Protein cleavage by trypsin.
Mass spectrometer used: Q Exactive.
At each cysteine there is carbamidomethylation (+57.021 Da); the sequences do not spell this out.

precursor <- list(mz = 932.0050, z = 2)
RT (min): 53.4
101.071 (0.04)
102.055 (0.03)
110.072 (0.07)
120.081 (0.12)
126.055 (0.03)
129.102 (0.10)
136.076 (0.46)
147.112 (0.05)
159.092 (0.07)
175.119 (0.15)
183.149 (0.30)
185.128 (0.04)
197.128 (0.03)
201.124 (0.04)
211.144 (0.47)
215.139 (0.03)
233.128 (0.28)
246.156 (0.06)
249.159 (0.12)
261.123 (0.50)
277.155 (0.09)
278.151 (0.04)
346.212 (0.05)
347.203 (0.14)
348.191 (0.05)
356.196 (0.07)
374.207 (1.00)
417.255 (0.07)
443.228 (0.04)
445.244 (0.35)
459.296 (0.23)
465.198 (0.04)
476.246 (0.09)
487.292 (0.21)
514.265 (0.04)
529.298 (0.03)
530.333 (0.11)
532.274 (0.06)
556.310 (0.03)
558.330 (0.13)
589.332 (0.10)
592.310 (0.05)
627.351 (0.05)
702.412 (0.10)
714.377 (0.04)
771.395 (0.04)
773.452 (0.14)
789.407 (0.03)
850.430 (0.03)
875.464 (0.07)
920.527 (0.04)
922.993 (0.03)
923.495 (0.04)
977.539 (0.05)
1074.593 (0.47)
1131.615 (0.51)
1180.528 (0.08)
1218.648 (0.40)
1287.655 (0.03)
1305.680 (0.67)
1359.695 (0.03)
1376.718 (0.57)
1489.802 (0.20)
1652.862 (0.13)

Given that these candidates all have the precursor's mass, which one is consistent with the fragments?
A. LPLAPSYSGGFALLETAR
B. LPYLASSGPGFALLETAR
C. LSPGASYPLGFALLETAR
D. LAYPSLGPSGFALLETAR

The answer is B, LPYLASSGPGFALLETAR. Count the b and y ions that match: 12 for A, 22 for B, 11 for C and 15 for D.

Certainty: 99%
Interpreted peaks: 102.055 [E immonium]; 120.081 [F immonium]; 136.076 [Y immonium]; 175.119 [y1]; 183.149 [a2]; 185.128 [int. LA]; 211.144 [b2]; 233.128 [int. PY-CO]; 246.156 [y2]; 249.159 [int. YL-CO]; 261.123 [int. PY]; 277.155 [int. YL]; 346.212 [a3]; 347.203 [y3]; 348.191 [int. YLA]; 356.196 [b3-H2O]; 374.207 [b3]; 445.244 [int. PYLA]; 459.296 [a4]; 476.246 [y4]; 487.292 [b4]; 530.333 [a5]; 532.274 [int. PYLAS]; 558.330 [b5]; 589.332 [y5]; 627.351 [b6-H2O]; 702.412 [y6]; 714.377 [b7-H2O]; 773.452 [y7]; 789.407 [b8]; 875.464 [y17++]; 920.527 [y8]; 922.993 [precursor-H2O++]; 923.495 [precursor-NH3++]; 977.539 [y9]; 1074.593 [y10]; 1131.615 [y11]; 1218.648 [y12]; 1305.680 [y13]; 1359.695 [y14-NH3]; 1376.718 [y14]; 1489.802 [y15]; 1652.862 [y16]